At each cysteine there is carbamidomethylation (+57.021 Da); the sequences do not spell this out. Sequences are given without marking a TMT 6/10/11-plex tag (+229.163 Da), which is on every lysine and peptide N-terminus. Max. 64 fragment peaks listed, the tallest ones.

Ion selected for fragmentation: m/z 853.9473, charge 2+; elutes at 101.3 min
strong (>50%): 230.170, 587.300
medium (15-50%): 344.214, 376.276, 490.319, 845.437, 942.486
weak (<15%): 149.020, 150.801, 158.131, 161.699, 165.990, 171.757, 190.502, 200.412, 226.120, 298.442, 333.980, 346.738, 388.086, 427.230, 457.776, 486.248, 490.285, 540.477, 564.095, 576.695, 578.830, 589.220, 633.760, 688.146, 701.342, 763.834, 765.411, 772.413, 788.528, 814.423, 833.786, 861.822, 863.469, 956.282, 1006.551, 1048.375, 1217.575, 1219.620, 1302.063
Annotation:
230.170 → cleaved tag
344.214 → b1+
376.276 → y1+
490.319 → y2+
587.300 → b3+
701.342 → b4+
765.411 → y4+
814.423 → b5+
845.437 → precursor-NH3++
942.486 → b6+
1006.551 → y6+
1217.575 → b8+
Candidate peptides:
* NQDNLQGW(+31.99)NK (good, 90%)
Molecular formula: C67[13C]8H117N19[15N]2O24; Theoretical neutral mass: 1705.8789 Da; Mass error: +0.6 ppm; Bond coverage: 7 of 9; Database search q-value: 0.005; Source protein: UMP-CMP kinase (CMPK1, P30085); Location: 97-106; Residues the ladder does not order: Q2-D3, G7-W8

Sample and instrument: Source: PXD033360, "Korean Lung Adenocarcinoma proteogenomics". The sample was prepared from Homo sapiens. Experimental condition: material: lung tissue; clinical group: never-smoker lung adenocarcinoma without EGFR or ALK alteration; extract: tryptic peptides, high-pH reversed-phase fraction, global proteome; fraction: 10. Cleaved with trypsin. Instrument used: Q Exactive. Fragmentation used: HCD.